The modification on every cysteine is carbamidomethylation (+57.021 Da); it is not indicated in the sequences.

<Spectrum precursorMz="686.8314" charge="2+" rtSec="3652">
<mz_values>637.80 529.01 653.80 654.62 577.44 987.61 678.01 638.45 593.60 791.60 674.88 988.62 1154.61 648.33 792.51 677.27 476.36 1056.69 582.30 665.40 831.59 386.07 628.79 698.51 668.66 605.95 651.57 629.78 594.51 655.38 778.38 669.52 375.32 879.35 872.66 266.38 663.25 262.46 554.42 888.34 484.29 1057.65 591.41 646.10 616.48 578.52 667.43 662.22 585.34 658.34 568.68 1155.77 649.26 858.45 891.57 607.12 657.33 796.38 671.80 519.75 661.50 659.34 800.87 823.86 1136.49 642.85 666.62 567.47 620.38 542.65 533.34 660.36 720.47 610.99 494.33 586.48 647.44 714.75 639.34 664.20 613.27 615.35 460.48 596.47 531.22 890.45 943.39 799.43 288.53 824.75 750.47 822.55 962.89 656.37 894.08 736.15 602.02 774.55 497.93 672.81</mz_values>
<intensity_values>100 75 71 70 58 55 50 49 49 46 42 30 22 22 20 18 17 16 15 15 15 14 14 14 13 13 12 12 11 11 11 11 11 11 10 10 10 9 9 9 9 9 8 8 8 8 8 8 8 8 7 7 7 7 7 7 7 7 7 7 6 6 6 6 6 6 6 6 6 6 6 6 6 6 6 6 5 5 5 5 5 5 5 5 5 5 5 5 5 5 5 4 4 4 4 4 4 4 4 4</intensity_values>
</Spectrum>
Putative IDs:
- AM[Oxidation]S[Phospho]PVTITTISR (0.99)
Mods: oxidation on M2 and phosphorylation on S3; Formula: C54H98N15O22PS; Theoretical neutral mass: 1371.6469 Da; Intensity explained: 46%; Cleavages seen: 7 of 11; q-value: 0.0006; Source protein: Filamin-A-interacting protein 1 (Filip1, Q9CS72); Location: 977-988; Taxon: Mus musculus; Precursor neutral mass: 1371.648 Da
Peak annotations: 637.80 [precursor-H3PO4^2], 529.01 [y10-H3PO4^2], 577.44 [y5], 987.61 [y9], 678.01 [precursor-H2O^2], 791.60 [y7], 988.62 [y9 isotope], 1154.61 [y10], 792.51 [y7 isotope], 476.36 [y4], 1056.69 [y10-H3PO4], 582.30 [b5], 665.40 [b6-H2O], 386.07 [b3], 698.51 [b7-H3PO4], 651.57 [y11^2], 778.38 [b7-H2O], 375.32 [y3], 879.35 [b8-H2O], 484.29 [b5-H3PO4], 1057.65 [y10-H3PO4 isotope], 578.52 [y5 isotope], 585.34 [b6-H3PO4], 1155.77 [y10 isotope], 796.38 [b7], 494.33 [y9^2], 799.43 [b8-H3PO4], 774.55 [y7-NH3]

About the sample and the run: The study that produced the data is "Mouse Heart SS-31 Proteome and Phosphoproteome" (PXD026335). The sample derives from Mus musculus. Sample details: material: heart; extract: phosphopeptide enrichment (Fe-IMAC); method: LTQ Orbitrap Velos, CID ion trap MS/MS. Proteolysis: trypsin. Fragmentation by CID. Fragment m/z values are accurate only to about 0.5.